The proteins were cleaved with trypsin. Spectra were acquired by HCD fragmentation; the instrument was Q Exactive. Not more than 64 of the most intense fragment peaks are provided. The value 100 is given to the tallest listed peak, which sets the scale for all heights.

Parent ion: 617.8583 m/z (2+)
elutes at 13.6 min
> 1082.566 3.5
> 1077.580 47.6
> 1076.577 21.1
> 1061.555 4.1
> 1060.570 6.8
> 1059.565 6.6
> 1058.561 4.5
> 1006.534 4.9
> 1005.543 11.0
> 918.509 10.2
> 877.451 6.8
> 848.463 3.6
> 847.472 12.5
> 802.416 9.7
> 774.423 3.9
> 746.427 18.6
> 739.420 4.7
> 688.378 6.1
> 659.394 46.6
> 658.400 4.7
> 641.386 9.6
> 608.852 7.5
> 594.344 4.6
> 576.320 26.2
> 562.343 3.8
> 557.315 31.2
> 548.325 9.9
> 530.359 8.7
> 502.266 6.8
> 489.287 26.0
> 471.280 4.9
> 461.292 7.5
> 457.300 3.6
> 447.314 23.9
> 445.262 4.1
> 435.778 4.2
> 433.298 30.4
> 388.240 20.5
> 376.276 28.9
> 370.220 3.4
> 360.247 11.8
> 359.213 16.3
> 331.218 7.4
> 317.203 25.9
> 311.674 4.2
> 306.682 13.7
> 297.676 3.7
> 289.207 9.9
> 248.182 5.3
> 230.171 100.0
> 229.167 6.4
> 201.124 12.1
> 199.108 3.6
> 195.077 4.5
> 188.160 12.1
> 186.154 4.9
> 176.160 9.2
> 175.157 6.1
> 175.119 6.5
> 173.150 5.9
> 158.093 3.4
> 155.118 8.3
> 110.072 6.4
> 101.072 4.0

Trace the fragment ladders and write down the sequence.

The neutral mass calculated from the precursor m/z 617.8583 and charge 2+ is 1233.702 Da.

With water plus a proton (19.018) as the starting point, the y ladder from the C-terminus reads:
y1 376.276: +357.258 = K(+229.16)
y2 433.298: +57.022 = G
y3 562.343: +129.045 = E
y4 659.394: +97.051 = P
y5 746.427: +87.033 = S
y6 847.472: +101.045 = T
y7 918.509: +71.037 = A
Last y -> MH+ (whole peptide): 316.20 = S with the terminal +229.16

The b-ion series, read from the N-terminus, with a start of 1.007 (one proton):
b1 317.203: +316.196 = S with the terminal +229.16
b2 388.240: +71.037 = A
b3 489.287: +101.047 = T
b4 576.320: +87.033 = S
b6 802.416: +226.096 = a gap that may be E + P (this step gives no order)
Whole peptide (MH+, less water) minus the last b ion: 414.28 = a gap that may be G + K(+229.16) (this step gives no order)

The matched peptide is [+229.1629]-SATSPEGK[+229.1629], calculated mass 1233.697 Da.

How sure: near certain
Peak identities: y1+ 376.276, y2+ 433.298, y3+ 562.343, y4+ 659.394, y5+ 746.427, y6+ 847.472, y7+ 918.509, b1+ 317.203, b2+ 388.240, b3+ 489.287, b4+ 576.320, b6+ 802.416, y4-H2O+ 641.386, b3-H2O+ 471.280, a1+ 289.207, a2+ 360.247, a3+ 461.292, a4+ 548.325, a6+ 774.423, precursor-H2O++ 608.852, tag ion 230.171